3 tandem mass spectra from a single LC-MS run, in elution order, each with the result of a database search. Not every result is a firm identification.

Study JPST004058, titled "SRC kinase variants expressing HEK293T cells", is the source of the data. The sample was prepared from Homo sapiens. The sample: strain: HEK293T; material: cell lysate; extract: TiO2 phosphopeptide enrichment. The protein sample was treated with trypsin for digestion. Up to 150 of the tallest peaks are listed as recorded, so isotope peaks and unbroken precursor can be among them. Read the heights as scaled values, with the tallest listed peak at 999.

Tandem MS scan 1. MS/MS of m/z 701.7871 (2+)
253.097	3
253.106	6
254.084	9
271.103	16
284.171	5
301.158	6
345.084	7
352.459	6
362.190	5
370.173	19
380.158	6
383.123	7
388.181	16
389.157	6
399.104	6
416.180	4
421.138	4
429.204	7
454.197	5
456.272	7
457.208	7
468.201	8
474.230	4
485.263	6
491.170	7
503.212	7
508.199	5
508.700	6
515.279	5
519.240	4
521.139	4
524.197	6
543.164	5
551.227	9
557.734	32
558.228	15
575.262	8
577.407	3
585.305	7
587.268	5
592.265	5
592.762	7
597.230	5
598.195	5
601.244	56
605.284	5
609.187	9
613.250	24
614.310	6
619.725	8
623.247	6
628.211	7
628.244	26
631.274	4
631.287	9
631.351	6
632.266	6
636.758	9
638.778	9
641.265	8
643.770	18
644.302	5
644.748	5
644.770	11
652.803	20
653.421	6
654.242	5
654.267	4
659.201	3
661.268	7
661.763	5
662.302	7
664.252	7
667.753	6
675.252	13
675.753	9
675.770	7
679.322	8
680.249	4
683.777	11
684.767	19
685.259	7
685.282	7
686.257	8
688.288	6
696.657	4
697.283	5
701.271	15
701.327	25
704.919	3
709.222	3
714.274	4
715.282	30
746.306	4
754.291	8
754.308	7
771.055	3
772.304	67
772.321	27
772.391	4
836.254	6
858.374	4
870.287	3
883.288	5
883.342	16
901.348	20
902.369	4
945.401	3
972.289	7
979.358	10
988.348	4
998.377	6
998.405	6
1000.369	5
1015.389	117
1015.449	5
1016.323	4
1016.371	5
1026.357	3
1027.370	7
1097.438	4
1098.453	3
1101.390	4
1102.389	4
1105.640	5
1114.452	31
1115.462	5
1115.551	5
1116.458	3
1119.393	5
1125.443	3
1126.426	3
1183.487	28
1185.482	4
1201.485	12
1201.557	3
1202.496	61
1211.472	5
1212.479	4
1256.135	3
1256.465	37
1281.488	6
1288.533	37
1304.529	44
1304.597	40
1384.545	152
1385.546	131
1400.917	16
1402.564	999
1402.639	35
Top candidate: NSSVNEGSTY[Phospho]HK - 99%
Annotation:
  271.103 b3-H2O
  284.171 y2
  370.173 b4-H2O
  388.181 b4
  508.199 y8++
  508.700 y8++ isotope
  557.734 y9++
  601.244 y10++
  613.250 b6-H2O
  619.725 b11-H2O++
  628.244 y4
  631.274 b6
  652.803 precursor-H3PO4++
  688.288 b7
  697.283 y5-H2O
  715.282 y5
  754.291 y6-H2O
  772.304 y6
  858.374 b9-H2O
  883.342 y7-H2O
  901.348 y7
  998.377 y8-NH3
  1015.389 y8
  1097.438 y9-NH3
  1101.390 b10-H2O
  1102.389 b10-H2O isotope
  1114.452 y9
  1115.462 y9 isotope
  1116.458 y9 2nd isotope
  1119.393 b10
  1183.487 y10-H2O
  1201.485 y10
  1256.465 b11
  1288.533 y11
  1402.564 precursor

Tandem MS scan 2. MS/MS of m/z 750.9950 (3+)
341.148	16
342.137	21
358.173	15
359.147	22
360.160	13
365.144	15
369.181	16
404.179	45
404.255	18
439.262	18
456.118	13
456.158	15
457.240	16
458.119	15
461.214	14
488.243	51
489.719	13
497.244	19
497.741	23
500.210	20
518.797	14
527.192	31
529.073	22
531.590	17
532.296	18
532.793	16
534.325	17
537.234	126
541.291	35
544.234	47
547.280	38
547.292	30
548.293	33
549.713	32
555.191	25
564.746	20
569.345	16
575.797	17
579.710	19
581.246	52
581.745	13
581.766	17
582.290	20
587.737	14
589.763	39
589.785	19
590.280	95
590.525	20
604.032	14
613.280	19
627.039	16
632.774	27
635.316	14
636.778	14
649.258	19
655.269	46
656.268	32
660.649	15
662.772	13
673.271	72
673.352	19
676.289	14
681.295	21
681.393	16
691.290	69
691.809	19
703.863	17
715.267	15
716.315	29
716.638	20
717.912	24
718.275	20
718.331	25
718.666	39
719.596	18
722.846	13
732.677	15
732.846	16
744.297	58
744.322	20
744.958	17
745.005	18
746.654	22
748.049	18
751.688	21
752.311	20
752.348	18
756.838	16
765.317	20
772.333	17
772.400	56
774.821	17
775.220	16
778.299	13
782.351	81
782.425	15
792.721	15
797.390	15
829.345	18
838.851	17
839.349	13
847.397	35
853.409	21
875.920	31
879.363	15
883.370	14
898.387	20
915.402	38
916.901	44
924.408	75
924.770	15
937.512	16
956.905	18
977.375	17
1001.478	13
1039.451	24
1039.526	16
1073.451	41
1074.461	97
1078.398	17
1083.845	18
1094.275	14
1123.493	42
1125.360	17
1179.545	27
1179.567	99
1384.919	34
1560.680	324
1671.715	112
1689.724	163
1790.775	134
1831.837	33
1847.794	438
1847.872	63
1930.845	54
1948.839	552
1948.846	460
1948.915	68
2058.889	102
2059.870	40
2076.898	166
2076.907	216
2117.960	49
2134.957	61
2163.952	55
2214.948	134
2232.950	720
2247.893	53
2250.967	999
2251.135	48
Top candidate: SSQTGTEPGAAHTSS[Phospho]PQPSTSR - 80%; alternatively SSQTGTEPGAAHTS[Phospho]SPQPSTSR - 15%
Localization is not certain.
Annotation for the first candidate:
  404.179 b4
  544.234 b6-H2O
  547.280 y5
  613.280 b13++
  632.774 y11++
  673.271 b7-H2O
  691.290 b7
  718.331 precursor-H3PO4+++
  718.666 precursor-H3PO4+++ isotope
  772.333 y15-NH3++
  772.400 y7
  898.387 b10-H2O
  915.402 y18-H2O++
  924.408 y18++
  1073.451 y21-H2O++
  1560.680 y15
  1671.715 y16-H2O
  1689.724 y16
  1790.775 y17
  1847.794 y18
  1930.845 y19-H2O
  1948.839 y19
  2058.889 y20-H2O
  2076.898 y20
  2163.952 y21
  2250.967 precursor

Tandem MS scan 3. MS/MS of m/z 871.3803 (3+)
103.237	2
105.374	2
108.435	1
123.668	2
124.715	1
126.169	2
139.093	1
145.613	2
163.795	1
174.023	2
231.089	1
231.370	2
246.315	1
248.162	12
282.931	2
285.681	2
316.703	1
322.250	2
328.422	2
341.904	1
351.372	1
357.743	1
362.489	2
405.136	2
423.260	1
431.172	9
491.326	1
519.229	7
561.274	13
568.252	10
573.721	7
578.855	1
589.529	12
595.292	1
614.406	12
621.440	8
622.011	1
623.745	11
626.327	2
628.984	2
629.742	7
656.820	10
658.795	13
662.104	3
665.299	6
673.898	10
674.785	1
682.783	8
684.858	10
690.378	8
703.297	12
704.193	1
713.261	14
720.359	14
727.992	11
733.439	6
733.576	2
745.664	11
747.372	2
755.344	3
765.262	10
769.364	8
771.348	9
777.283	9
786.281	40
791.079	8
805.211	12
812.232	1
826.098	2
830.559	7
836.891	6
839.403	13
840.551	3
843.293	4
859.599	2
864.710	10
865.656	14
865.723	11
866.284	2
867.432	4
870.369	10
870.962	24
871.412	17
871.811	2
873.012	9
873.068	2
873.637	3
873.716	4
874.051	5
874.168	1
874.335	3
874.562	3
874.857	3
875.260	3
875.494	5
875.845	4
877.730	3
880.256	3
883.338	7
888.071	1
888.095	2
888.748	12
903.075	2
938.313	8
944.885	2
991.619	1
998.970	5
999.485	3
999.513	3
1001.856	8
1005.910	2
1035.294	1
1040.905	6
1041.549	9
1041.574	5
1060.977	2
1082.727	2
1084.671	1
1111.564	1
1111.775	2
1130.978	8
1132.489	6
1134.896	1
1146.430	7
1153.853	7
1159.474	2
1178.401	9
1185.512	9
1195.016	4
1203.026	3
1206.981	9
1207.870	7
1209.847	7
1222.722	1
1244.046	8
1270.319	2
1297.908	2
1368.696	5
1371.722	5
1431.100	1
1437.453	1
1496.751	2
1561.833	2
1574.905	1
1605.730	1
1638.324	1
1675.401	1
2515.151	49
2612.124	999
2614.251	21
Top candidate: HSQPS[Phospho]PEPHSPTEPPAWGS[Phospho]SIVK - 10%; alternatively HSQPS[Phospho]PEPHSPTEPPAWGSS[Phospho]IVK - 10%; alternatively HSQPSPEPHS[Phospho]PTEPPAWGS[Phospho]SIVK - 5%; alternatively HSQPSPEPHS[Phospho]PTEPPAWGSS[Phospho]IVK - 5%
Localization is not certain.
Annotation for the first candidate:
  519.229 b5-H3PO4
  561.274 y10++
  573.721 b10-H2O++
  595.292 y5-H2O
  836.891 y15++
  843.293 b7
  1146.430 b10-H2O
  1185.512 y21-H2O++
  2612.124 precursor